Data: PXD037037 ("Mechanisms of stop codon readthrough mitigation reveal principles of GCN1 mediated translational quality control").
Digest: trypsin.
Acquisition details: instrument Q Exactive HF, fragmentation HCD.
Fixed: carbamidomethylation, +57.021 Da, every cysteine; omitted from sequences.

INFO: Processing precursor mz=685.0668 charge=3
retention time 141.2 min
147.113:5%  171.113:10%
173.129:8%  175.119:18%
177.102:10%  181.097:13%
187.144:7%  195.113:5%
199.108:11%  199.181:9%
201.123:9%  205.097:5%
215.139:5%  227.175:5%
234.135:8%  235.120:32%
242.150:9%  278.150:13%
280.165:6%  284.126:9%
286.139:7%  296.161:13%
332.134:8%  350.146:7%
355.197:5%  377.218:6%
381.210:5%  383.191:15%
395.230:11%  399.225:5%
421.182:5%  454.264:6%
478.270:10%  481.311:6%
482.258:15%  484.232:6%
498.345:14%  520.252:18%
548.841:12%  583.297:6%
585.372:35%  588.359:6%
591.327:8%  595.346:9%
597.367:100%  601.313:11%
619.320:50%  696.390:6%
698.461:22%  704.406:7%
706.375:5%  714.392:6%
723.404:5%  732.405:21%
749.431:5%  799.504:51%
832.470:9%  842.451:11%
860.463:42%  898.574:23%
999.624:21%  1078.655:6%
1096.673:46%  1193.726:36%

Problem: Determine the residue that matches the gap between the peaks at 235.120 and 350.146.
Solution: The two peaks differ by 115.026; this matches asparagine (N) with deamidation, residue mass 115.027.

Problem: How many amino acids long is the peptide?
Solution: Residue count: 19.

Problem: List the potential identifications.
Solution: HPN[Deamidated]AVVLQPPTVTISPLIR
Conf.: 99%
Lower-ranked matches: none

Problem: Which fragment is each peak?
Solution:
171.113	internal AV
173.129	internal TV-CO
175.119	y1
181.097	internal PT-H2O
187.144	internal TI-CO
195.113	internal PP
199.108	internal PT
199.181	internal LI-CO
201.123	internal TV
215.139	internal TI
227.175	internal LI
235.120	b2
242.150	internal LQ
278.150	internal PPT-H2O
284.126	internal PN[Deamidated]A
286.139	internal N[Deamidated]AV
296.161	internal PPT
332.134	b3-H2O
350.146	b3
383.191	internal PN[Deamidated]AV
395.230	internal PPTV
399.225	internal PTVT
421.182	b4
481.311	y4-NH3
482.258	internal PN[Deamidated]AVV
498.345	y4
520.252	b5
548.841	y10++
585.372	y5
588.359	y11-H2O++
591.327	a6
595.346	internal PN[Deamidated]AVVL
597.367	y11++
601.313	b6-H2O
619.320	b6
698.461	y6
704.406	a7
714.392	b7-H2O
732.405	b7
799.504	y7
832.470	a8
842.451	b8-H2O
860.463	b8
898.574	y8
999.624	y9
1078.655	y10-H2O
1096.673	y10
1193.726	y11

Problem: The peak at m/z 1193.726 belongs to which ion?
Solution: The m/z 1193.726 peak is y11, meaning the last 11 residues (PPTVTISPLIR), charge 1+.

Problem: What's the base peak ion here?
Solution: Peak at m/z 597.367, assigned y11++: the last 11 residues (PPTVTISPLIR), charge 2+.

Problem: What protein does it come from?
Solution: ATP synthase F(0) complex subunit e, mitochondrial (CELE_R04F11.2, Q21732, Caenorhabditis elegans), residues 7 to 25.

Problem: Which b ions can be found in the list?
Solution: b2, b3, b4, b5, b6, b7 and b8.